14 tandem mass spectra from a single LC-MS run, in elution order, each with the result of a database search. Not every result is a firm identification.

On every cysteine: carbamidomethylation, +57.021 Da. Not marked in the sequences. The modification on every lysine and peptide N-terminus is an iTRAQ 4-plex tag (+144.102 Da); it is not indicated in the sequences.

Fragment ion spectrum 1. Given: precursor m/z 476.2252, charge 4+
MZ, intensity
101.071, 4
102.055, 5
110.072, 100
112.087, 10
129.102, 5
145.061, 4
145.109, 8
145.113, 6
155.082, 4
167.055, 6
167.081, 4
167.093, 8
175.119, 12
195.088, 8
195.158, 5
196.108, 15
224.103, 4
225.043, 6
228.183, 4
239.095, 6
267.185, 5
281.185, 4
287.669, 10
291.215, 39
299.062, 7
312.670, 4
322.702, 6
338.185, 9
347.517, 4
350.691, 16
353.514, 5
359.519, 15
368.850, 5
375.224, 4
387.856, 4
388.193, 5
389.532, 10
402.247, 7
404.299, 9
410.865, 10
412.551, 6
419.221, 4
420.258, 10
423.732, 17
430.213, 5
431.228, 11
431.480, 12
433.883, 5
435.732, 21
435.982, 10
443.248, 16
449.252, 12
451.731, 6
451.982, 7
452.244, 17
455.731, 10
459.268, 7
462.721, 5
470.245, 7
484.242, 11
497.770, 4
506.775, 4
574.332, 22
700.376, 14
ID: KGSM[+15.9949]SN[+0.9840]GHGS[+79.9663]PGEK, probability 65%; or other, probability 35%
Identified fragments:
imm. H: 110.072
y1: 291.215
y4: 574.332
y6-H3PO4²⁺: 350.691
y6-H3PO4: 700.376
b7²⁺: 484.242
b6²⁺: 455.731
y2: 420.258
y4²⁺: 287.669
intact tag: 145.109
internal GH-CO: 167.093
internal GH: 195.088
y2-H2O: 402.247
y3-H2O: 459.268
p-H3PO4⁴⁺ 13C: 451.982
p-H3PO4⁴⁺: 451.731
imm. E: 102.055
b9³⁺ 13C: 388.193
b8³⁺: 368.850
internal PG: 155.082
internal GS: 145.061
b3²⁺: 281.185
b9³⁺: 387.856
y7-H3PO4²⁺: 419.221

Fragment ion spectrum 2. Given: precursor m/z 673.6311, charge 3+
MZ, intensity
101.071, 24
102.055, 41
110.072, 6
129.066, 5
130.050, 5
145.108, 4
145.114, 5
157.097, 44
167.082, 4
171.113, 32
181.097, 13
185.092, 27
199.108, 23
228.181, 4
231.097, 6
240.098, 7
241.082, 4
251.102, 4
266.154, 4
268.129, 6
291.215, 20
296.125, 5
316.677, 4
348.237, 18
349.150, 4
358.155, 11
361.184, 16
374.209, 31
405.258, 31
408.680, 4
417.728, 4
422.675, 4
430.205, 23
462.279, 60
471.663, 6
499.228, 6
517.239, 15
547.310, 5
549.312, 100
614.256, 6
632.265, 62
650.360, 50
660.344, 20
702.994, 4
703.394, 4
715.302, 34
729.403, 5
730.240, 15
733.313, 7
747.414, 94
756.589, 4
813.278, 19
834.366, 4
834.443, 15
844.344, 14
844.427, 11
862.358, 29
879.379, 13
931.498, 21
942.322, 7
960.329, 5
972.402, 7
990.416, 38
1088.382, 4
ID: S[+79.9663]Q[+0.9840]SSDTEQPSPTSGGGK, probability 90%
Identified fragments:
y5: 549.312
y7: 747.414
b5-H3PO4: 632.265
y4: 462.279
y6: 650.360
internal PS-CO: 157.097
imm. E: 102.055
b8-H3PO4: 990.416
internal PT-CO: 171.113
y7²⁺: 374.209
y3: 405.258
b7-H3PO4: 862.358
internal PS: 185.092
imm. Q: 101.071
internal PT: 199.108
b3-H3PO4: 430.205
y9: 931.498
y1: 291.215
b6-H2O: 813.278
y2: 348.237
b5: 730.240
b4-H3PO4: 517.239
y8: 834.443
internal PT-H2O: 181.097
b6-H3PO4: 733.313
b7-H2O: 942.322
internal TE: 231.097
y7-H2O: 729.403
b7: 960.329
b8: 1088.382
intact tag: 145.108
y8²⁺: 417.728
internal PS-H2O: 167.082
y5-H2O²⁺: 266.154
y6-H2O²⁺: 316.677

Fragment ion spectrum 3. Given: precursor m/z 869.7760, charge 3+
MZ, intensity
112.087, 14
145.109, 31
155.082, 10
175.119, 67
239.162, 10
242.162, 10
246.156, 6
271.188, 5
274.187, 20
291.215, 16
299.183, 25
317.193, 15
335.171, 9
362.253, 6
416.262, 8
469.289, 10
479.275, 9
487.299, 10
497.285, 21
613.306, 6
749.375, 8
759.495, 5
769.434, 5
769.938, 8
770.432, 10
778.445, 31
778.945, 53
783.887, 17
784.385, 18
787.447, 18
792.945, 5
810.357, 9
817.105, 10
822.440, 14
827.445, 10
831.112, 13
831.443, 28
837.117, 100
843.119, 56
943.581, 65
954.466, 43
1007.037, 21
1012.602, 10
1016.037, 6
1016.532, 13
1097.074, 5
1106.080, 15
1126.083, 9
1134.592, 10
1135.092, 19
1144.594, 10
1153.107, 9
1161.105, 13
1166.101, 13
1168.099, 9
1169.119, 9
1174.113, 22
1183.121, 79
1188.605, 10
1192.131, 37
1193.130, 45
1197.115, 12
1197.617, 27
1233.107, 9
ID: PGPTPSGTN[+0.9840]VGS[+79.9663]SGRSPSKAVAAR, probability 90%
Identified fragments:
p-H3PO4³⁺: 837.117
y1: 175.119
y8: 943.581
y15-H3PO4²⁺ 13C: 778.945
b9: 954.466
intact tag: 145.109
y15-H3PO4²⁺: 778.445
b2: 299.183
b4: 497.285
y20-H3PO4²⁺: 1007.037
y23-H3PO4²⁺ 13C: 1135.092
b16-H3PO4²⁺ 13C: 784.385
b16-H3PO4²⁺: 783.887
y22-H3PO4²⁺: 1106.080
y3: 317.193
imm. R-NH3: 112.087
y9-H2O: 1012.602
y5: 487.299
a4: 469.289
internal GP: 155.082
b1: 242.162
y23-H3PO4²⁺: 1134.592
b4-H2O: 479.275
y4: 416.262
y2: 246.156
y6: 759.495
b21-H3PO4²⁺: 1097.074
a2: 271.188

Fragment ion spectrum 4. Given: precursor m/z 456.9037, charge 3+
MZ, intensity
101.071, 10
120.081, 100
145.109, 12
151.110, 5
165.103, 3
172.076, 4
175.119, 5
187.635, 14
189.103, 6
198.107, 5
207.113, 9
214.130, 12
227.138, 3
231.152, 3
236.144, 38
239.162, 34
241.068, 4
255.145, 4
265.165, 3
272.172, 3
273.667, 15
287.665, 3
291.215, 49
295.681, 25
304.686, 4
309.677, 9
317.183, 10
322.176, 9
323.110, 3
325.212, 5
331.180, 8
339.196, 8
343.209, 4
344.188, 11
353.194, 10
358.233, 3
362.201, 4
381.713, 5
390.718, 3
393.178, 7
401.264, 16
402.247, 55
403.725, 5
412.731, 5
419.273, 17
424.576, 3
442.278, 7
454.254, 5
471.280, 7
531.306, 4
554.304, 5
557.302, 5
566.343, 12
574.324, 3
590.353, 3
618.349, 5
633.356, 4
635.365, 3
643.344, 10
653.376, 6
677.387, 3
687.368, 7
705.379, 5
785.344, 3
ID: RTS[+79.9663]FSFQK, probability 90%
Identified fragments:
imm. F: 120.081
y2-NH3: 402.247
y1: 291.215
b3-H3PO4²⁺: 236.144
y2: 419.273
y2-H2O: 401.264
y3: 566.343
intact tag: 145.109
imm. Q: 101.071
b5-H3PO4²⁺: 353.194
b4-H3PO4²⁺: 309.677
b3-H3PO4: 471.280
b5-H2O²⁺: 393.178
y4: 653.376
b5-H3PO4: 705.379
b4-H3PO4: 618.349
b1²⁺: 151.110
b5-H2O: 785.344
y4-H2O: 635.365

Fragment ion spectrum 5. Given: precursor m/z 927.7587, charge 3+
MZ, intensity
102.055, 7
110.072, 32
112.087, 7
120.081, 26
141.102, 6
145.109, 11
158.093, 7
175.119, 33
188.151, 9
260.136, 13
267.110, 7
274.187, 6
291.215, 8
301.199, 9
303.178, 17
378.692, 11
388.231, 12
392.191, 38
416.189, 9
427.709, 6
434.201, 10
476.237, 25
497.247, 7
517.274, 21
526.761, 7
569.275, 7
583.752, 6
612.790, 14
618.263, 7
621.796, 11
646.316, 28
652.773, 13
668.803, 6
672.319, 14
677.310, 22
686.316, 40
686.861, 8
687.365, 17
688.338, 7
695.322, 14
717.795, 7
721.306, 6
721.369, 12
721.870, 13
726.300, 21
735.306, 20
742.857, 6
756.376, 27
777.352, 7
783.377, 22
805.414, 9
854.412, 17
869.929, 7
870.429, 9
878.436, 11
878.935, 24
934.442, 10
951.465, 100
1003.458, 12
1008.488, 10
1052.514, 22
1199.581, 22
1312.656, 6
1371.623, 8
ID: N[+0.9840]S[+79.9663]SPRSPTNSSEIFTPAHEENVR, probability 90%
Identified fragments:
y8: 951.465
b12-H3PO4²⁺: 686.316
y6²⁺: 392.191
y1: 175.119
imm. H: 110.072
y5: 646.316
b6-H3PO4: 756.376
imm. F: 120.081
y8²⁺: 476.237
y10: 1199.581
y6: 783.377
y9: 1052.514
y4: 517.274
b12-H2O²⁺: 726.300
b12²⁺: 735.306
y7: 854.412
b1: 260.136
y3: 388.231
b11-H3PO4²⁺: 621.796
b6-H3PO4²⁺: 378.692
intact tag: 145.109
y8-NH3: 934.442
b3-H3PO4: 416.189
b12-H3PO4: 1371.623
imm. E: 102.055
y1-NH3: 158.093
b10-H2O²⁺: 618.263
y9²⁺: 526.761
imm. R-NH3: 112.087
internal HE: 267.110
b13-H3PO4²⁺: 742.857
b9²⁺: 583.752
y2: 274.187
y7²⁺: 427.709
y11: 1312.656

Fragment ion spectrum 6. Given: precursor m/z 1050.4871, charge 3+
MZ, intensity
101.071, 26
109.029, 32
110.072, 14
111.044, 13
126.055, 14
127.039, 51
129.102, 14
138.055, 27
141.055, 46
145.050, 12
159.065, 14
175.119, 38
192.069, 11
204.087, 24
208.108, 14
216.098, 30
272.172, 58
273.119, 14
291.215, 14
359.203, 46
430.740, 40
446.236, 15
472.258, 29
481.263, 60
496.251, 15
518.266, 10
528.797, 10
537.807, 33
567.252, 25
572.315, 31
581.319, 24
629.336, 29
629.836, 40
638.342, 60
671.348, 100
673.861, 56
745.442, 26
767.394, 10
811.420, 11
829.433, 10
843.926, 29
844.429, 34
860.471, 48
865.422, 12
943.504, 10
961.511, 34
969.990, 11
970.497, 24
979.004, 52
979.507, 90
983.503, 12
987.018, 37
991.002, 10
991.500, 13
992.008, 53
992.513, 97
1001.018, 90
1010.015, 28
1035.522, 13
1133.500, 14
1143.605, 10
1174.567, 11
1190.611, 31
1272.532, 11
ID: KQAEDTISNASSQLSS[+79.9663]PPTS[+79.9663]PQSSPR at M+1, probability 70%; or KQAEDTISNASSQLS[+79.9663]SPPTS[+79.9663]PQSSPR at M+1, probability 10%; or KQAEDTISNASSQLSS[+79.9663]PPT[+79.9663]SPQSSPR at M+1, probability 10%
Identified fragments under the best match:
y6: 671.348
b6²⁺: 481.263
b9²⁺: 638.342
y2: 272.172
b10²⁺: 673.861
b5: 860.471
y3: 359.203
b9-NH3²⁺: 629.836
b5²⁺: 430.740
y1: 175.119
b6: 961.511
b7²⁺: 537.807
b8-H2O²⁺: 572.315
internal SQ: 216.098
b6-H2O²⁺: 472.258
b9-H2O²⁺: 629.336
imm. Q: 101.071
b4: 745.442
y10²⁺: 567.252
b8²⁺: 581.319
y4: 446.236
internal SNA: 273.119
y10: 1133.500
y10-H3PO4: 1035.522
b6-H2O: 943.504
y10-H3PO4²⁺: 518.266
b7-H2O²⁺: 528.797

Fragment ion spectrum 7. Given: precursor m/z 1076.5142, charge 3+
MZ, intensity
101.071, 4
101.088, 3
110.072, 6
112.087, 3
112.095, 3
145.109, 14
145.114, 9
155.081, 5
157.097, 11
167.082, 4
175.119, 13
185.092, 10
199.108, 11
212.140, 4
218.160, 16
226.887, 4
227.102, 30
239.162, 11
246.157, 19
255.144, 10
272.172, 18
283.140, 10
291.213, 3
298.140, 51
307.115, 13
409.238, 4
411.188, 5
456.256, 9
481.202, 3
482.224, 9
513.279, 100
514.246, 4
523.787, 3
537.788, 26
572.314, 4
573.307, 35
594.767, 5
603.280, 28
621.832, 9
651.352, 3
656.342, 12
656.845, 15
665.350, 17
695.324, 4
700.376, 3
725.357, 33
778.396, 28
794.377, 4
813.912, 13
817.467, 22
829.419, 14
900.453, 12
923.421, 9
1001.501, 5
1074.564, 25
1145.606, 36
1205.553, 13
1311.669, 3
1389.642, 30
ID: TPSKDQEAPSPEALPSPGQES[+79.9663]PDGPSPR at M+1, probability 99%
Identified fragments:
y5: 513.279
internal EAP: 298.140
b8: 1145.606
b8²⁺: 573.307
y7: 725.357
y14-H3PO4: 1389.642
internal PE: 227.102
y12-H3PO4²⁺: 603.280
b12²⁺: 778.396
b7²⁺: 537.788
b7: 1074.564
b5: 817.467
b1: 246.157
y2: 272.172
b10²⁺: 665.350
a1: 218.160
b10-H2O²⁺ 13C: 656.845
internal PSKDQE: 829.419
intact tag: 145.109
b13²⁺: 813.912
y1: 175.119
b10-H2O²⁺: 656.342
internal PE-CO: 199.108
internal PS-CO: 157.097
internal PGQ: 283.140
y2-NH3: 255.144
internal PS: 185.092
y4: 456.256
internal PSPEA: 482.224
y9-H3PO4: 923.421
b9²⁺: 621.832
internal PSPE: 411.188
internal PG: 155.081
imm. Q: 101.071
internal PSKD: 572.314
y8-H3PO4: 794.377
y14-H3PO4²⁺: 695.324
internal PS-H2O: 167.082
b5²⁺: 409.238
internal PSKDQ: 700.376
b10-H2O: 1311.669
imm. R-NH3: 112.087

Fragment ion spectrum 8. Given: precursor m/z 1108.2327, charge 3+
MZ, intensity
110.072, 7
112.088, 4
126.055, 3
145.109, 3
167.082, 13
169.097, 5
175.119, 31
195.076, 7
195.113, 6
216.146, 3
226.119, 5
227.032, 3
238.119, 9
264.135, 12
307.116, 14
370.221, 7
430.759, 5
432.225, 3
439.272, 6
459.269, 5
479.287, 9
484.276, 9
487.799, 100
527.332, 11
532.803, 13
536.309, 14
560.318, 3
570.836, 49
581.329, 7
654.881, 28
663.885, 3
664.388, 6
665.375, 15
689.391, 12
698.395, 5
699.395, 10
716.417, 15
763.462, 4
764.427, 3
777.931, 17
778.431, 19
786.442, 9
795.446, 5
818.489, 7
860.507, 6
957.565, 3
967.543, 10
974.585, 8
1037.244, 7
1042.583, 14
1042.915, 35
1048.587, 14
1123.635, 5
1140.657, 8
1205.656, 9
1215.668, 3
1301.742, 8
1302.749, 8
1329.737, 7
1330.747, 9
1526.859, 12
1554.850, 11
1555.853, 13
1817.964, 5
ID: AATATRPPGPPPAPQPPS[+79.9663]PAPS[+79.9663]PPPRPALAR at M+1, probability 99%
Identified fragments:
y9²⁺: 487.799
y11-H3PO4²⁺: 570.836
y1: 175.119
y13-H3PO4²⁺: 654.881
b15²⁺ 13C: 778.431
b15²⁺: 777.931
b6: 716.417
b13²⁺: 665.375
b10²⁺: 532.803
b15 13C: 1555.853
a15: 1526.859
y5: 527.332
b15: 1554.850
b6-NH3: 699.395
b9: 967.543
b13 13C: 1330.747
y9-NH3²⁺: 479.287
b9²⁺: 484.276
a13 13C: 1302.749
y9: 974.585
a13: 1301.742
y11-H3PO4: 1140.657
b13: 1329.737
b11²⁺: 581.329
b3-H2O: 370.221
y8²⁺: 439.272
y8-NH3: 860.507
internal PP: 195.113
y8-NH3²⁺: 430.759
internal PA: 169.097
b18-H3PO4: 1817.964
internal PQ: 226.119
b4: 459.269
imm. R-NH3: 112.088
y7-NH3: 763.462
b1: 216.146
y9-NH3: 957.565
intact tag: 145.109
b5: 560.318

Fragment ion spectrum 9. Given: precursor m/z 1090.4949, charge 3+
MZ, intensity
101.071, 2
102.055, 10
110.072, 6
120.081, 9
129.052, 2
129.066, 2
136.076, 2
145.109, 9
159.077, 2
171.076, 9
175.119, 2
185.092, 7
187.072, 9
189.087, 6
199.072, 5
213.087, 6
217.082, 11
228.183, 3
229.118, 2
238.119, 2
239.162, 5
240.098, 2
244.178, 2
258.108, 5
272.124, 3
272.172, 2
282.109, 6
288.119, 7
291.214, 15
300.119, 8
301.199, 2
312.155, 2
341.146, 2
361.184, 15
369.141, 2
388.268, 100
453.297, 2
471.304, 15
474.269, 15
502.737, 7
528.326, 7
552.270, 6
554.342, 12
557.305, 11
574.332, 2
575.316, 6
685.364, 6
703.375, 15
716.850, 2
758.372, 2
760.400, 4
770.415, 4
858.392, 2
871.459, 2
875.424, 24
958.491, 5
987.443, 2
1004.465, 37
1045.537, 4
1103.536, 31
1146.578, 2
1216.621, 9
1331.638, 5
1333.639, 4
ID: TDLTQGDEVIDTTSEAGETSSTSETT[+79.9663]PK at M+1, probability 90%
Identified fragments:
y2: 388.268
b8: 1004.465
b9: 1103.536
b7: 875.424
b2: 361.184
y1: 291.214
y3-H3PO4: 471.304
b5: 703.375
b3: 474.269
b4-H2O: 557.305
internal DT: 217.082
imm. E: 102.055
b10: 1216.621
intact tag: 145.109
internal TS-H2O: 171.076
internal GE: 187.072
internal SEA: 288.119
b4: 575.316
internal TS: 189.087
b5-H2O: 685.364
b11: 1331.638
internal EAG: 258.108
internal DT-H2O: 199.072
b6: 760.400
internal AG: 129.066
internal GE-CO: 159.077
internal EAG-H2O: 240.098
internal DL: 229.118
b7-NH3: 858.392
imm. Q: 101.071

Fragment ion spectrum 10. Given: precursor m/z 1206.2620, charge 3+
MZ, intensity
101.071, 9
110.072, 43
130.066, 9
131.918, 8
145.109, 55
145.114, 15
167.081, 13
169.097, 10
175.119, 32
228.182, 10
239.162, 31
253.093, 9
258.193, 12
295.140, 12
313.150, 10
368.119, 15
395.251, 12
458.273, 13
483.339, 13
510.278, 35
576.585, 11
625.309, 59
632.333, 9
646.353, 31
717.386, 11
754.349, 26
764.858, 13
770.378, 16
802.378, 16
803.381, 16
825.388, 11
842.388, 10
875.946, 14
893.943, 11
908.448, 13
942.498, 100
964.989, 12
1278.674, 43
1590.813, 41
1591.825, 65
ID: LHDDEAM[+15.9949]ETEKPLLPSQPAVS[+79.9663]PQASTPVSR at M+2, probability 90%
Identified fragments:
y9: 942.498
y16-H3PO4 13C: 1591.825
b4: 625.309
intact tag: 145.109
y13-H3PO4: 1278.674
imm. H: 110.072
y16-H3PO4: 1590.813
b3: 510.278
y1: 175.119
y6: 646.353
b5: 754.349
b11²⁺: 802.378
internal HDD: 368.119
y4: 458.273
internal KPL: 483.339
b2: 395.251
internal PSQ-H2O: 295.140
b1: 258.193
y7: 717.386
b6: 825.388
internal PSQ: 313.150
b12-NH3²⁺: 842.388
internal PA: 169.097
internal ETEK: 632.333
imm. Q: 101.071
internal HD: 253.093

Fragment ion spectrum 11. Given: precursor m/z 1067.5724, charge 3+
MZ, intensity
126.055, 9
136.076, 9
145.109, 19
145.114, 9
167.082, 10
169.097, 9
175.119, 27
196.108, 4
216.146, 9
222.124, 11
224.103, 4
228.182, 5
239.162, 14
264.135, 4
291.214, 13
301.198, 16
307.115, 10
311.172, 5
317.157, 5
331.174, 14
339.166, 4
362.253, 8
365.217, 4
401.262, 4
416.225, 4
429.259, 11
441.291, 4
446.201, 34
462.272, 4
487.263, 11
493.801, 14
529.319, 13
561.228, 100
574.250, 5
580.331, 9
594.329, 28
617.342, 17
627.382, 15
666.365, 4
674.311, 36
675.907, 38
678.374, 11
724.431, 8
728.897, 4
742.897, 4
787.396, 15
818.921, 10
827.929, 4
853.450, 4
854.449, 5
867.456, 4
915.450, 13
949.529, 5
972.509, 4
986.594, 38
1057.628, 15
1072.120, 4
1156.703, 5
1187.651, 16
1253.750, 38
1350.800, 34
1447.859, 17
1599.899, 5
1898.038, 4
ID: ADDDIIQKPAETS[+79.9663]PPPVAPKPMTLR at M+1, probability 85%; or ADDDIIQKPAET[+79.9663]SPPPVAPKPMTLR at M+1, probability 15%
Identified fragments under the best match:
b4: 561.228
y10: 1253.750
y11²⁺: 675.907
y7: 986.594
b5: 674.311
y11: 1350.800
b3: 446.201
b8²⁺: 594.329
y1: 175.119
intact tag: 145.109
y5: 617.342
y12: 1447.859
b8: 1187.651
b6: 787.396
y8: 1057.628
y10²⁺: 627.382
b2: 331.174
y7²⁺: 493.801
b7: 915.450
y8²⁺: 529.319
b10²⁺: 678.374
b1: 216.146
internal PA: 169.097
y12²⁺: 724.431
y9: 1156.703
internal QK: 401.262
b11²⁺: 742.897
internal PPVA: 365.217
b13-H3PO4²⁺: 827.929
internal PPPVA: 462.272
internal KPA: 441.291

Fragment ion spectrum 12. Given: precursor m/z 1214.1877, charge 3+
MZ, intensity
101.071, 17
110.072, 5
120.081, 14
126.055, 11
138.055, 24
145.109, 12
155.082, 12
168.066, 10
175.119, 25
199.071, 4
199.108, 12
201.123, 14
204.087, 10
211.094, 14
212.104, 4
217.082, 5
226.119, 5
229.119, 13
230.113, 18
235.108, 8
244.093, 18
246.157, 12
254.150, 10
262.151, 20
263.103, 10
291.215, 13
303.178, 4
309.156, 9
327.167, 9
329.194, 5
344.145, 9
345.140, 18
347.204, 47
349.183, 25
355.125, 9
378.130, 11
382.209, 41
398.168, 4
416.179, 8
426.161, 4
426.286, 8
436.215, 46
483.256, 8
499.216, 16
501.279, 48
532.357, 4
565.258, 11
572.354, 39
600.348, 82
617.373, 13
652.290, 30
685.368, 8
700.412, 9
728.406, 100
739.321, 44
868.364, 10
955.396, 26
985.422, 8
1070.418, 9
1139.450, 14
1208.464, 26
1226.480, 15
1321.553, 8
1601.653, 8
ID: TTPGVQPTQGDAATQDLDFDLSS[+79.9663]DSESSESSSR at M+1, probability 85%; or TTPGVQPTQGDAATQDLDFDLS[+79.9663]SDSESSESSSR at M+1, probability 10%
Identified fragments under the best match:
b6: 728.406
b5: 600.348
b4: 501.279
b2: 347.204
y4: 436.215
y7: 739.321
internal PGVQ: 382.209
a5: 572.354
y6: 652.290
y9: 955.396
y1: 175.119
y3: 349.183
y2: 262.151
internal TQD: 345.140
internal QD: 244.093
internal TQ: 230.113
imm. Q: 101.071
internal PTQGD: 499.216
y12-H3PO4: 1226.480
y11-H3PO4: 1139.450
imm. F: 120.081
internal LS: 201.123
internal DL: 229.119
intact tag: 145.109
b1: 246.157
internal TP: 199.108
internal PG: 155.082
internal DFD: 378.130
y5: 565.258
internal PGV: 254.150
y8: 868.364
internal DF: 263.103
internal QPT-H2O: 309.156
a6: 700.412
internal DLD: 344.145
internal QPT: 327.167
y10: 1070.418
internal ATQD: 416.179
y15-H3PO4: 1601.653
internal DF-CO: 235.108
internal SE: 217.082
internal QP: 226.119
b2-H2O: 329.194
internal TQ-H2O: 212.104
internal SE-H2O: 199.071

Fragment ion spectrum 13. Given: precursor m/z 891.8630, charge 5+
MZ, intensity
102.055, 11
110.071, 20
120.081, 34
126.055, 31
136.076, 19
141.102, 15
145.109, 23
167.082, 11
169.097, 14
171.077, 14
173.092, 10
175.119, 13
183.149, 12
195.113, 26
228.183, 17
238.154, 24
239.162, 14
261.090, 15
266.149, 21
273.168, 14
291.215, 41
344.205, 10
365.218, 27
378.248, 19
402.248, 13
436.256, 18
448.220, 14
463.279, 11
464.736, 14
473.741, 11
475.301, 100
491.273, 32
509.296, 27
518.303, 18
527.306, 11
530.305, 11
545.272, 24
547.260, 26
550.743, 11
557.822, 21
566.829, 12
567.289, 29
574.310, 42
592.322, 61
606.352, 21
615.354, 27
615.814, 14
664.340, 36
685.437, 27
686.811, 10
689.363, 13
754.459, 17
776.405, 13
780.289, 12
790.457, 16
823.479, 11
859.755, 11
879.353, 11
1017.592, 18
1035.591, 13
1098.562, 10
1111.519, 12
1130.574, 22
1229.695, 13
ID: QAFTPSSTM[+15.9949]MEVFLQEKPPAVATSTAAPPPPSS[+79.9663]PLPSK at M+2, probability 85%; or other, probability 15%
Identified fragments:
y3: 475.301
b4: 592.322
b4-H2O: 574.310
y1: 291.215
y11²⁺: 664.340
imm. F: 120.081
b3: 491.273
y9²⁺: 567.289
internal PPAV: 365.218
y5: 685.437
y11-H3PO4²⁺: 615.354
internal PP: 195.113
y3²⁺: 238.154
intact tag: 145.109
b17²⁺: 1130.574
internal PPA: 266.149
y2: 378.248
y9-H3PO4²⁺: 518.303
internal PPAVA: 436.256
y6-H3PO4: 754.459
internal PA-CO: 141.102
internal ME: 261.090
internal PA: 169.097
y10²⁺: 615.814
b1: 273.168
y9-H3PO4: 1035.591
internal EK: 402.248
b6: 776.405
y11-H3PO4: 1229.695
y10-H3PO4²⁺: 566.829
b9: 1111.519
internal QEK: 530.305
a3: 463.279
imm. E: 102.055
b2: 344.205
internal AT: 173.092

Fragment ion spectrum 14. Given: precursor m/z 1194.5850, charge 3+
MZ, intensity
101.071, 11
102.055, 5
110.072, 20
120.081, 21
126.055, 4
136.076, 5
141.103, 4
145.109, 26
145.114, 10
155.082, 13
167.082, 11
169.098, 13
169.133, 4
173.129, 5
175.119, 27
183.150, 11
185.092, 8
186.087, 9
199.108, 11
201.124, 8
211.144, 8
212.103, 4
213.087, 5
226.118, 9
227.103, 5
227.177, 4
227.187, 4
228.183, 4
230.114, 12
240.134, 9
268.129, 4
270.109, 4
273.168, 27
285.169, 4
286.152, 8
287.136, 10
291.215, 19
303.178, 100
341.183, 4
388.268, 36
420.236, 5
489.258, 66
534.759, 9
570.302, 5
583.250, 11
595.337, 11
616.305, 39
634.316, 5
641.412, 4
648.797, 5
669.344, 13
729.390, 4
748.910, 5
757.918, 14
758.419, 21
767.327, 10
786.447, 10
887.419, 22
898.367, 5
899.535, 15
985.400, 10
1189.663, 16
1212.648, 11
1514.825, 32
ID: QFS[+79.9663]PTMS[+79.9663]PTLSSITQGVPLDTSKLPTDQR at M+1, probability 60%; or QFS[+79.9663]PT[+79.9663]MSPTLSSITQGVPLDTSKLPTDQR at M+1, probability 25%; or other, probability 15%
Identified fragments under the best match:
y2: 303.178
b3-H3PO4: 489.258
y5: 616.305
y12: 1514.825
y1: 175.119
b1: 273.168
intact tag: 145.109
imm. F: 120.081
y12²⁺ 13C: 758.419
y9: 1189.663
y12²⁺: 757.918
internal TQ: 230.114
internal PL-CO: 183.150
y9²⁺: 595.337
internal PT: 199.108
imm. Q: 101.071
b5-H2O: 767.327
internal TQG: 287.136
internal PLDTSK: 786.447
b7-H3PO4: 985.400
internal QG: 186.087
internal LS: 201.124
y2-NH3: 286.152
internal PL: 211.144
b2: 420.236
y12-H2O²⁺: 748.910
internal LS-CO: 173.129
b6-H2O: 898.367
y6: 729.390
internal TQ-H2O: 212.103
y2-H2O: 285.169

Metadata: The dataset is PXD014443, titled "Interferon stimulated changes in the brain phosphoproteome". The sample was taken from Mus musculus. Conditions of this sample: material: primary astrocytes; extract: singly phosphorylated peptides; fraction: 2. Proteins were digested with trypsin. Which instrument? Q Exactive.